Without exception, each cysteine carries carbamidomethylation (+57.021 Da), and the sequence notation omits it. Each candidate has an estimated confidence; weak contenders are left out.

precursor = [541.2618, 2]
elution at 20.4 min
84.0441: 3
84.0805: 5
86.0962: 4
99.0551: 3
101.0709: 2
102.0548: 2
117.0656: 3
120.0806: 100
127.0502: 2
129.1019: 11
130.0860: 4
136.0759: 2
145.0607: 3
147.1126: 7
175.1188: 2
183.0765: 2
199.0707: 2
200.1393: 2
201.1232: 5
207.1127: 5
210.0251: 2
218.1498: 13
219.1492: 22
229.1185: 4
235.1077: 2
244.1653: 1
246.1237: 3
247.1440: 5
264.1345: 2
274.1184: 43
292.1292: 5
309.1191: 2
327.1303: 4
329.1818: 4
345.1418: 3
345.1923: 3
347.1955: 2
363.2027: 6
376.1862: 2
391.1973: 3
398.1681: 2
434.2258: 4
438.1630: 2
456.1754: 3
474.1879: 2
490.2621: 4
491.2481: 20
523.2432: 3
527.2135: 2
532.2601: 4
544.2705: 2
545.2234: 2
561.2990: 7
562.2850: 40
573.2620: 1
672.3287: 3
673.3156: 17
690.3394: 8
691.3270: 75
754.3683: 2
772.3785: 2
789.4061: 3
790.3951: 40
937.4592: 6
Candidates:
* VFEESVSER (80%)
* none of these (20%)
Observed mass: 1080.509 Da
Fragment assignments:
- E-H2O immonium, 84.0441
- E immonium, 102.0548
- F immonium, 120.0806
- y1, 175.1188
- a2, 219.1492
- b2, 247.1440
- b3, 376.1862
- y3, 391.1973
- y4, 490.2621
- p-H2O²⁺, 532.2601
- b6-H2O, 673.3156
- b6, 691.3270

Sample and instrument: The sample was prepared from Lathyrus oleraceus. The sample: material: chloroplast membrane fraction; extract: sucrose gradient membrane fraction, in-gel tryptic digest. The sample was digested using trypsin. Which instrument? Orbitrap Eclipse.